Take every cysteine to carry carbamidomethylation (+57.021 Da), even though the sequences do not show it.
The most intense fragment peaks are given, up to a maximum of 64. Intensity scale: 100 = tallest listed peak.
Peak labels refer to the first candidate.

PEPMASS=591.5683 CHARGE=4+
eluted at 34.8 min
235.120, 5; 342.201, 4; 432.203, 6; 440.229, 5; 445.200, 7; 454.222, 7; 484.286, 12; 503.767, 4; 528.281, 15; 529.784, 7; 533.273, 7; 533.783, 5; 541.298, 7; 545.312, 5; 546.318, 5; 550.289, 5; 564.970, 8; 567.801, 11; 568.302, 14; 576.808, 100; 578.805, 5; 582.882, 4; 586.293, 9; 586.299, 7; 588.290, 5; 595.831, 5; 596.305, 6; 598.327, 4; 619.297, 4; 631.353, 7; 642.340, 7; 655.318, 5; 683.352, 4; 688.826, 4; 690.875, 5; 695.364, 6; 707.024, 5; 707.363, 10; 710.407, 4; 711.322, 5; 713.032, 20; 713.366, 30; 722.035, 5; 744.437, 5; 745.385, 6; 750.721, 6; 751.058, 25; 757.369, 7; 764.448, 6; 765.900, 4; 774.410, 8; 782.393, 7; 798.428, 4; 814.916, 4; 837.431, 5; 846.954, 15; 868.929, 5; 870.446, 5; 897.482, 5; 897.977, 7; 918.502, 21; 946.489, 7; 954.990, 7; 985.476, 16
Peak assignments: 484.286 [y4], 631.353 [y5 +F], 744.437 [y6 +I], 918.502 [y8 +SS], 528.281 [y9^2+ +H], 576.808 [y10^2+ +P], 798.428 [y14^2+], 846.954 [y15^2+ +P], 564.970 [y15^3+], 897.482 [y16^2+ +T], 954.990 [y17^2+ +D], 713.032 [y19^3+ +DL], 750.721 [y20^3+ +L], 342.201 [b3 +LLD], 567.801 [y10-18^2+], 837.431 [b8-18], 235.120 [int. PH], 541.298 [int. PSKLD], 568.302 [y10-18^2+ M+1], 713.366 [y19^3+ M+1], 897.977 [y16^2+ M+1]
Match: LLDLDTPSKLDPHSSIFTHVK
Confidence in the match: 99%
Cleavages seen: 13 of 20
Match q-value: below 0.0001
Residues whose order the peaks leave open: S8-D11, T18-K21

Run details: Biological source: Flavobacterium sp. F52. Conditions of this sample: material: whole cells; medium: minimal A medium with glucose. The proteins had been digested by trypsin. Instrument: Orbitrap Fusion.